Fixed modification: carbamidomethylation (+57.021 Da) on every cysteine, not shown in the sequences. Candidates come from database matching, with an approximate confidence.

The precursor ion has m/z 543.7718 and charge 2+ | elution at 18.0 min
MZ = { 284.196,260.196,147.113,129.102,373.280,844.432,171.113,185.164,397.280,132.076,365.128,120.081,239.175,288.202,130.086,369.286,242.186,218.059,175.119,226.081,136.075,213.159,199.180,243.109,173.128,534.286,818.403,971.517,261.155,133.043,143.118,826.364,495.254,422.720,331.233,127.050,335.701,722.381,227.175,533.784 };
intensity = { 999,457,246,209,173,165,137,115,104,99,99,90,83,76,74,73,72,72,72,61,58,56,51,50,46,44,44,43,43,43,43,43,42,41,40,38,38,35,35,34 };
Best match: NQPGEICIR (fairly confident)
Elemental formula: C44H75N15O15S
Backbone bonds with an ion: 3 of 8
Neutral mass: 1085.529 Da
Order taken from the database: N1-Q2, P3-C7
Explained peaks: y1 175.119, y2 288.202, y7 844.432, y7++ 422.720, b2 243.109, b2-NH3 226.081, Imm-C(cam) 133.043

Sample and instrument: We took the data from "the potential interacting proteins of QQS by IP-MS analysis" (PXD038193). The sample was prepared from Arabidopsis thaliana. Conditions of this sample: material: anthers; time: flower stage 12-15; genotype: QQS overexpression (35S:QQS-Flag); extract: anti-FLAG immunoprecipitation. The protease here was trypsin. Instrument = LTQ; fragmentation = HCD.